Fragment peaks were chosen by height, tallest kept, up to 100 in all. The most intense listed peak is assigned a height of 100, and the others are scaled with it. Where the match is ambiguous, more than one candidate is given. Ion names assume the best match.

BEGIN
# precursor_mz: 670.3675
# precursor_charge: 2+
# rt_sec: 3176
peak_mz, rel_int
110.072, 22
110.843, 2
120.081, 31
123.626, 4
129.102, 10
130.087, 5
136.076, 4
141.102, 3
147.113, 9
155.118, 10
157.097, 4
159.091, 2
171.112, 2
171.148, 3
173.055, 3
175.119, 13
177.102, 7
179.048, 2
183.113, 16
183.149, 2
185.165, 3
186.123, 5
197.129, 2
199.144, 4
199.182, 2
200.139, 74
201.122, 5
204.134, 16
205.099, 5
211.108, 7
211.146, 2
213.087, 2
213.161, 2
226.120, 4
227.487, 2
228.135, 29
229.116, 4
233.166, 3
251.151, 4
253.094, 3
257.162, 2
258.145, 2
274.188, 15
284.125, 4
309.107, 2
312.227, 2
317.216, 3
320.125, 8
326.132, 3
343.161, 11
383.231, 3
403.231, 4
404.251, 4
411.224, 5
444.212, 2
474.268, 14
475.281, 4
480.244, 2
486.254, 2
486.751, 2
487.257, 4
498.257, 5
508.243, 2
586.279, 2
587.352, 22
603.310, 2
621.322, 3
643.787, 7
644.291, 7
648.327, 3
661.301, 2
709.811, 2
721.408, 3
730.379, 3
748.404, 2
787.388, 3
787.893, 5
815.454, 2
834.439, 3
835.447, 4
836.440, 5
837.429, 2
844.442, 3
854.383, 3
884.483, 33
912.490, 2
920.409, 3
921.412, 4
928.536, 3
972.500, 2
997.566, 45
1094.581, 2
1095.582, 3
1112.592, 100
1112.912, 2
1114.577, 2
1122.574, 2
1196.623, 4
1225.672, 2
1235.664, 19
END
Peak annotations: 175.119 -> y(1), 183.113 -> int SI-H2O, 200.139 -> a(2), 201.122 -> int SI, 211.108 -> b(2)-NH3, 228.135 -> b(2), 257.162 -> y(2)-NH3, 274.188 -> y(2), 326.132 -> b(3)-NH3, 343.161 -> b(3), 403.231 -> y(3), 411.224 -> int LN[Ammonia-loss]SI, 474.268 -> y(4), 587.352 -> y(5), 884.483 -> y(8), 997.566 -> y(9), 1094.581 -> y(10)-H2O, 1095.582 -> y(10)-H2O M+1, 1112.592 -> y(10), 1225.672 -> y(11)
Top candidate: NLDLN[Ammonia-loss]SIIAEVR
Confidence: 70%
Precursor neutral mass: 1338.720 Da

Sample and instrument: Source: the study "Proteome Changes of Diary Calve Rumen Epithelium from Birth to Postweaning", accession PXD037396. The sample was sourced from Bos taurus. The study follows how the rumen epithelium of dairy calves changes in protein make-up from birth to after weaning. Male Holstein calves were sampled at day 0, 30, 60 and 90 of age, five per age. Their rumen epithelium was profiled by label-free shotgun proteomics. Experimental condition: strain: Holstein; material: rumen epithelium. The proteins were cleaved with trypsin. Instrument = Q Exactive HF; fragmentation = HCD.